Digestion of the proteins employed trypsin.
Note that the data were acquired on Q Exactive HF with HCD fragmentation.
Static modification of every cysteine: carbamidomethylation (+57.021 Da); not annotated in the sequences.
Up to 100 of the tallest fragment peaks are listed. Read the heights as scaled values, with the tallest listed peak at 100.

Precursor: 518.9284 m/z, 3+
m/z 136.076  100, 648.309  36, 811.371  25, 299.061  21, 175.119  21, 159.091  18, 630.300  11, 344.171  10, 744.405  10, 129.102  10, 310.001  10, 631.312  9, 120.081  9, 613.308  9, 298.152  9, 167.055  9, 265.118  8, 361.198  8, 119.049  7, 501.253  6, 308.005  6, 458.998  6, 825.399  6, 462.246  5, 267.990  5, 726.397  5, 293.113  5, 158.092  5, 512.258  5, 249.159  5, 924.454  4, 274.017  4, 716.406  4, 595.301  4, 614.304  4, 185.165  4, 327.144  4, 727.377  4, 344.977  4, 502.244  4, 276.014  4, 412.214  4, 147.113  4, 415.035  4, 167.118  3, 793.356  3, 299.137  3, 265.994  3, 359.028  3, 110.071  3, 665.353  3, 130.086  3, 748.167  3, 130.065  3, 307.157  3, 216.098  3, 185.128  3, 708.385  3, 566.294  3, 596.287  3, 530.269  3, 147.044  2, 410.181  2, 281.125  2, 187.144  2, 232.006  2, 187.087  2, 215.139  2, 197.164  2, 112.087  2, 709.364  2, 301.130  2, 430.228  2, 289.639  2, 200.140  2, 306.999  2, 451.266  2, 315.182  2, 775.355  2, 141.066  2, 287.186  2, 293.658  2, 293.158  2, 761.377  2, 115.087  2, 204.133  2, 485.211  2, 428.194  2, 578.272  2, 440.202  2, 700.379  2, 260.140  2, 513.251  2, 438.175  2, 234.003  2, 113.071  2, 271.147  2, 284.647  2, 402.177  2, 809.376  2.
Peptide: KWNTTLYEGTWR
Chance of being right: 99%
Could also be: n/a
Chemical formula: C72H103N19O20 | Calculated monoisotopic mass: 1553.7627 Da | Mass error: +0.4 ppm | Explained intensity: 62% | Bonds covered: 9 of 11 | Precursor neutral mass: 1553.763 Da | Order taken from the database: K1-W2, N3-T4
Peak assignments:
  112.087 Imm-R-NH3
  136.076 Imm-Y
  158.092 b_2²⁺
  159.091 Imm-W
  175.119 y_1
  187.144 TL-CO internal
  215.139 TL internal
  216.098 NT internal
  260.140 y_4²⁺
  265.118 YE-CO internal
  287.186 a_2
  293.113 YE internal
  298.152 b_2-NH3
  301.130 WN internal
  307.157 b_5-H2O²⁺
  315.182 b_2
  344.171 y_2-NH3
  361.198 y_2
  402.177 WNT internal
  430.228 NTTL internal
  462.246 y_3
  501.253 y_4-H2O
  502.244 y_4-NH3
  512.258 b_4-H2O
  513.251 y_8²⁺
  530.269 b_4
  613.308 b_5-H2O
  614.304 b_5-NH3
  630.300 y_5-H2O
  631.312 b_5
  648.309 y_5
  716.406 a_6
  726.397 b_6-H2O
  727.377 b_6-NH3
  744.405 b_6
  793.356 y_6-H2O
  811.371 y_6
  924.454 y_7